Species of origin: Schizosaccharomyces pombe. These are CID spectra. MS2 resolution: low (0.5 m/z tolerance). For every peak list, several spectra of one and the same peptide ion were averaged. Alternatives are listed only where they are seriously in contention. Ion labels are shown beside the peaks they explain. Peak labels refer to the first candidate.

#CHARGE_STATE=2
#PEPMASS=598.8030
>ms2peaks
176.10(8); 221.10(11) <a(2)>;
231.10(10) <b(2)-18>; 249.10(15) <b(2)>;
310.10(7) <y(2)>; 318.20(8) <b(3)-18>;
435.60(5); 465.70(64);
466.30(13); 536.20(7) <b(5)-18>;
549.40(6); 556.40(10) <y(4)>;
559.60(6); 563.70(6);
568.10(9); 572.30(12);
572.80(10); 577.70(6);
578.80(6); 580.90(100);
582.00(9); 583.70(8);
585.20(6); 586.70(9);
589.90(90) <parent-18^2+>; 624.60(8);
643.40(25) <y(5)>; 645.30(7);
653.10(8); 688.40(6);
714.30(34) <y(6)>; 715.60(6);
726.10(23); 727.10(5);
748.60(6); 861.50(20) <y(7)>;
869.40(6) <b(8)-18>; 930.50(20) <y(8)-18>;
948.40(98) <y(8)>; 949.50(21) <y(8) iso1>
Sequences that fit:
1. FTSFASFVYK (prob. 0.99)
PTMs: none; Elemental formula: C60H81N11O15; Explained intensity: 52%; Cleavages seen: 6 of 9; Residues the ladder does not order: F1-T2, F7-V8, Y9-K10